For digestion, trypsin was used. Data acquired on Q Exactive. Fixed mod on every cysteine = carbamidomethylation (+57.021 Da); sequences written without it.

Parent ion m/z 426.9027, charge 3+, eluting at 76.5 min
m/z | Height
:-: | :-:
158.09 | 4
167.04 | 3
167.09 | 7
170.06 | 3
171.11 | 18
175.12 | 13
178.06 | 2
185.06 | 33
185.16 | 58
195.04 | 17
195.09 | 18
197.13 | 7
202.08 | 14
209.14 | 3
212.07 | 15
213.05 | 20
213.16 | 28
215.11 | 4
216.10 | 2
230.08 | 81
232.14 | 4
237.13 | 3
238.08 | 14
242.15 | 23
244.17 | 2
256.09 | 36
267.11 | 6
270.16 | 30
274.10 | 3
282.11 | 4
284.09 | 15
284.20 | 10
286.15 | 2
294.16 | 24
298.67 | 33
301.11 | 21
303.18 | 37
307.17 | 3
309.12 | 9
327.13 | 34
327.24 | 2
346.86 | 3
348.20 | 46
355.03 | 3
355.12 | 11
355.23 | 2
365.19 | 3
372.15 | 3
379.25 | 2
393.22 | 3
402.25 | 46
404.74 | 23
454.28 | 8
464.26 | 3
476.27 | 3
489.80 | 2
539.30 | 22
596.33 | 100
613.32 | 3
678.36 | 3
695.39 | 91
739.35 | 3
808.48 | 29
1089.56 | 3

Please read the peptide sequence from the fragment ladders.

The 3+ precursor at m/z 426.9027 corresponds to a neutral mass of 1277.686 Da.

From a start of water plus a proton (19.018), the y ions read from the C-terminal end:
y1 175.12: +156.10 = R
y2 232.14: +57.02 = G
y3 303.18: +71.04 = A
y4 402.25: +99.07 = V
y5 539.30: +137.05 = H
y6 596.33: +57.03 = G
y7 695.39: +99.06 = V
y8 808.48: +113.09 = L/I
How far from the last y ion to MH+? 470.21 = a gap (residues unknown)

b-ion ladder, read starting at the N-terminus, from a single proton (1.007):
b2 230.08: +229.07 = tentatively D + N, order unknown
b3 301.11: +71.03 = A
b4 372.15: +71.04 = A

b 372.15 plus y 808.48 differs from the neutral mass plus two protons by 99.07 = V

Together the steps give <gap 229.07>AAVLVGHVAGR, with each open stretch written as its mass. I and L are not distinguished.

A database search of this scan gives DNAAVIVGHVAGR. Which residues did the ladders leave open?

229.07 = DN (calculated 229.070)
Whole peptide: calculated 1277.684 Da, measured 1277.686.

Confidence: confident
Fragment annotation:
* 158.09 = y1-NH3
* 167.09 = int GH-CO
* 171.11 = int AV
* 175.12 = y1
* 185.16 = int VI-CO
* 195.09 = int GH
* 202.08 = a2
* 209.14 = int HV-CO
* 212.07 = b2-H2O
* 213.05 = b2-NH3
* 213.16 = int VI
* 215.11 = y2-NH3
* 230.08 = b2
* 232.14 = y2
* 237.13 = int HV
* 242.15 = int AAV
* 270.16 = y5 2+
* 284.09 = b3-NH3
* 284.20 = int AVI
* 286.15 = y3-NH3
* 294.16 = int VGH
* 298.67 = y6 2+
* 301.11 = b3
* 303.18 = y3
* 348.20 = y7 2+
* 355.12 = b4-NH3
* 355.23 = int AAVI
* 365.19 = int GHVA
* 372.15 = b4
* 393.22 = int VGHV
* 402.25 = y4
* 404.74 = y8 2+
* 454.28 = y9 2+
* 489.80 = y10 2+
* 539.30 = y5
* 596.33 = y6
* 678.36 = y7-NH3
* 695.39 = y7
* 808.48 = y8